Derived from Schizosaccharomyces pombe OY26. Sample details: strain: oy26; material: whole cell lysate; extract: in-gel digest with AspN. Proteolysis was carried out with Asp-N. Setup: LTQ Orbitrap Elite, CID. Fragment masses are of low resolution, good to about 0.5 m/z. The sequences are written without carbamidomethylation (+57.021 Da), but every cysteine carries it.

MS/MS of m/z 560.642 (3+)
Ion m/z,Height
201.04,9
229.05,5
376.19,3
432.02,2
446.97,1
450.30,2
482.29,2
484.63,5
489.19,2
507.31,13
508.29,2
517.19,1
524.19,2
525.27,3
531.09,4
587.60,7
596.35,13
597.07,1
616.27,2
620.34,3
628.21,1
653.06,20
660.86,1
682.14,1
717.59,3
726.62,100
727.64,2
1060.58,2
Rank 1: DIFIDLTNKLGFQR
Chance of being right: 99%
Modifications: none
Theoretical neutral mass: 1678.9043 Da
Share of listed intensity explained: 88%
Bonds covered: 6 of 13
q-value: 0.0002
Protein: 1,3-beta-glucan synthase component bgs4 (bgs4, O74475)
Protein positions: 211-224
Residues whose order the peaks leave open: D1-I2, D5-K9, F12-R14
Labelled peaks: 201.04 = a2; 229.05 = b2; 376.19 = b3; 450.30 = y3; 484.63 = y12³⁺; 507.31 = y4; 508.29 = y4 M+1; 531.09 = b9²⁺; 596.35 = y10²⁺; 616.27 = b11²⁺; 620.34 = y5; 653.06 = y11²⁺; 717.59 = y12-H2O²⁺; 726.62 = y12²⁺; 1060.58 = b9